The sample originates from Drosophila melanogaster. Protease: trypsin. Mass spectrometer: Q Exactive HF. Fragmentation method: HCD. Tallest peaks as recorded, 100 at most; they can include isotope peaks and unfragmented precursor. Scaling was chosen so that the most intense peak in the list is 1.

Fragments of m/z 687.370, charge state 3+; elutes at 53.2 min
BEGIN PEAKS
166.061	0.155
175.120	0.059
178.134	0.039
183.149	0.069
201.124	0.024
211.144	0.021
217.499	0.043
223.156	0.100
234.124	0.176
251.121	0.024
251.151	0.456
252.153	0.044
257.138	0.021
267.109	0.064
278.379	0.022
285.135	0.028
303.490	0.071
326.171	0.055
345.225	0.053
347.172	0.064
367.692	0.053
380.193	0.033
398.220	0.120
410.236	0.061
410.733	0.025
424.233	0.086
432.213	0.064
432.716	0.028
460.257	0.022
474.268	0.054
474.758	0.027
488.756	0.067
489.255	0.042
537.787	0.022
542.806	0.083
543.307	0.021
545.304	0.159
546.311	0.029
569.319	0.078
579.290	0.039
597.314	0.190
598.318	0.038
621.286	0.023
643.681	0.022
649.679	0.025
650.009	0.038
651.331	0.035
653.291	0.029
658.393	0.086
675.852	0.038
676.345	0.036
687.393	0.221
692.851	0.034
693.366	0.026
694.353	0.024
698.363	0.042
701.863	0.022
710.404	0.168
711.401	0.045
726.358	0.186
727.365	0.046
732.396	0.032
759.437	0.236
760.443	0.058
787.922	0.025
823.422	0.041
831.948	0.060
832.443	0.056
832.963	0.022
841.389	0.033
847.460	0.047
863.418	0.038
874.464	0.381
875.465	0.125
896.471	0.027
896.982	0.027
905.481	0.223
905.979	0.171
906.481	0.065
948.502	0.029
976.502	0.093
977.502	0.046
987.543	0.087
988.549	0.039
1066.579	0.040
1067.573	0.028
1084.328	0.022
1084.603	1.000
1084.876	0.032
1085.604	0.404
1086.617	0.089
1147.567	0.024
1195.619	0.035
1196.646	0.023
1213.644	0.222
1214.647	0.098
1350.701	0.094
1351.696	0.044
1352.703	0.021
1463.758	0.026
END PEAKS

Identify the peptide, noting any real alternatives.
* LHFAQLHEPIDTLAEAVR, 0.99

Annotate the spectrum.
175.120 → y1
183.149 → internal PI-28
211.144 → internal PI
223.156 → a2
251.151 → b2
252.153 → b2 isotope
257.138 → internal HF-28
267.109 → internal HE
285.135 → internal HF
326.171 → internal PID
345.225 → y3
347.172 → internal FAQ
380.193 → internal LHE
398.220 → b3
424.233 → b7(2+)
460.257 → internal FAQL
474.268 → y4
488.756 → b8(2+)
489.255 → b8(2+) isotope
542.806 → y10(2+)
543.307 → y10(2+) isotope
545.304 → y5
546.311 → y5 isotope
569.319 → a5
597.314 → b5
598.318 → b5 isotope
649.679 → y17(3+)
650.009 → y17(3+) isotope
651.331 → b11(2+)
658.393 → y6
675.852 → y12(2+)
692.851 → b12-18(2+)
693.366 → b6-17
701.863 → b12(2+)
710.404 → b6
711.401 → b6 isotope
732.396 → y13(2+)
759.437 → y7
760.443 → y7 isotope
787.922 → y14-17(2+)
823.422 → y15-17(2+)
831.948 → y15(2+)
832.443 → y15(2+) isotope
847.460 → b7
874.464 → y8
875.465 → y8 isotope
896.471 → y16-18(2+)
905.481 → y16(2+)
905.979 → y16(2+) isotope
906.481 → y16(2+) 2nd isotope
948.502 → a8
976.502 → b8
977.502 → b8 isotope
987.543 → y9
988.549 → y9 isotope
1066.579 → y10-18
1067.573 → y10-18 isotope
1084.603 → y10
1085.604 → y10 isotope
1086.617 → y10 2nd isotope
1195.619 → y11-18
1213.644 → y11
1214.647 → y11 isotope
1350.701 → y12
1351.696 → y12 isotope
1352.703 → y12 2nd isotope